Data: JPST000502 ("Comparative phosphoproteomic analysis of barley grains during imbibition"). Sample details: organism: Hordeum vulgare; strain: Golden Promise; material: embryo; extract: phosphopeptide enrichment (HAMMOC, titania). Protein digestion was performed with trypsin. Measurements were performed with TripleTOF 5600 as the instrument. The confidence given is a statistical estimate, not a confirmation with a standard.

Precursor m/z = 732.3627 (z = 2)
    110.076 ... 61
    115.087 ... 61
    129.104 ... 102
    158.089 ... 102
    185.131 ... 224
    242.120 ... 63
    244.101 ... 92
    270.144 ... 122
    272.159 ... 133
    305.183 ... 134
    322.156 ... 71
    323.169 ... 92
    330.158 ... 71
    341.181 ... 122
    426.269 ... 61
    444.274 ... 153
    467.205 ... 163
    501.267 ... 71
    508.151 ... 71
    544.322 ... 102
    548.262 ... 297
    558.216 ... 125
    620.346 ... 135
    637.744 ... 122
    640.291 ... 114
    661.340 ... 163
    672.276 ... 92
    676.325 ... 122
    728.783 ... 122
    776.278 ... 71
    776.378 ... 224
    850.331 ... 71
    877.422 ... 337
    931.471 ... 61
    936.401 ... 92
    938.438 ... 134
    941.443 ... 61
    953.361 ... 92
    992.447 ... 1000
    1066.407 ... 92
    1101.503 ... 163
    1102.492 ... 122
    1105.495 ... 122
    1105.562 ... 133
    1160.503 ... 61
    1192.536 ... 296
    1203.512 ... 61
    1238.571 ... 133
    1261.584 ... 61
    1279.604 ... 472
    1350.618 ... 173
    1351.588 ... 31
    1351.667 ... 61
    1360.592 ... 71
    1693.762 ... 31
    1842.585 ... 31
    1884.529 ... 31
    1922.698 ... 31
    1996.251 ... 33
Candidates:
  LASSIDTDINEASK (almost certain)
Chemical formula: C60H102N16O26
Precursor mass error: -2.9 ppm
Explained intensity: 43%
Neutral mass: 1462.711 Da
Residues the ladder does not order: S4-I5, N10-E11, A12-K14
Matched peaks:
185.131  b2
272.159  b3
305.183  y3
341.181  b4-H2O
548.262  y5
661.340  y6
776.378  y7
877.422  y8
992.447  y9
1261.584  y12-H2O
1279.604  y12
1350.618  y13